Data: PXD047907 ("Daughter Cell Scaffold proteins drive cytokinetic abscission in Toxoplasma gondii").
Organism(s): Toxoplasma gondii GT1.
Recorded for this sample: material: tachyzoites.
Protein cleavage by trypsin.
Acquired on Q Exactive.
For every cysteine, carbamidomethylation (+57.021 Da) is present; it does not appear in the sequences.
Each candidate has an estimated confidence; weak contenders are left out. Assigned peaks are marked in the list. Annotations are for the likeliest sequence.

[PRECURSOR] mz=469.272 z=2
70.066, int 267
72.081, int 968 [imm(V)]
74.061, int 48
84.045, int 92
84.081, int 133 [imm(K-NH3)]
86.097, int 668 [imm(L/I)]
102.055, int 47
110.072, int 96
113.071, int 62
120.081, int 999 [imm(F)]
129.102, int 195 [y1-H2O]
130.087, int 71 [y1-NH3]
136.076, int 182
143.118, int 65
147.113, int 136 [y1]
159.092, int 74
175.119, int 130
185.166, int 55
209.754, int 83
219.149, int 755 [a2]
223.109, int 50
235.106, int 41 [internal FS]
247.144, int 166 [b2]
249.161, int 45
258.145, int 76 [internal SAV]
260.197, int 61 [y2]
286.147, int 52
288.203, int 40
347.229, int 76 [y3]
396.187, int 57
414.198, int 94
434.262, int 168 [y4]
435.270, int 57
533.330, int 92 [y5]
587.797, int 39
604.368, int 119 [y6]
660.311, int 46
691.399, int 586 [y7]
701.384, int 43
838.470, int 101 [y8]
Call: VFSAVSSIK
Reliability: 0.99
Molecular formula: C43H72N10O13
Theoretical neutral mass: 936.5280 Da
Intensity explained: 76%
Bonds covered: 8 of 8
Precursor neutral mass: 936.529 Da
Order taken from the database: none